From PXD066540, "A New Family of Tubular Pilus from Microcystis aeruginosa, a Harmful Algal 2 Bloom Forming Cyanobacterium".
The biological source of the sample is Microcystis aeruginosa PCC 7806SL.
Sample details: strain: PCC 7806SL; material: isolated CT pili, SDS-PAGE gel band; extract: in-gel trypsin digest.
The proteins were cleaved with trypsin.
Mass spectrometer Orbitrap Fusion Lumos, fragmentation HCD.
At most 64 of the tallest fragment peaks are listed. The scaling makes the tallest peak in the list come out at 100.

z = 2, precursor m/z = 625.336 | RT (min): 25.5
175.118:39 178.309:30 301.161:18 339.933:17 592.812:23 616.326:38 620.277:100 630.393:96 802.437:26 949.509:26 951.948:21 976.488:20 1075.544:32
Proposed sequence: GSRFGDVSGIVR
Match probability: 90%
Modified residues: none
Elemental formula: C53H88N18O17
Explained intensity: 81%
Backbone bonds with an ion: 5 of 11
From protein: Uncharacterized protein (BH695_0841, A0AB33BGP6)
Protein positions: 137-148
Observed mass: 1248.657 Da
Peptide ends: one end was not made by the enzyme
Peak labels:
  620.277 b(6)
  630.393 y(6)
  175.118 y(1)
  616.326 precursor-H2O++
  1075.544 b(11)
  949.509 y(9)
  802.437 y(8)
  976.488 b(10)
  301.161 b(3)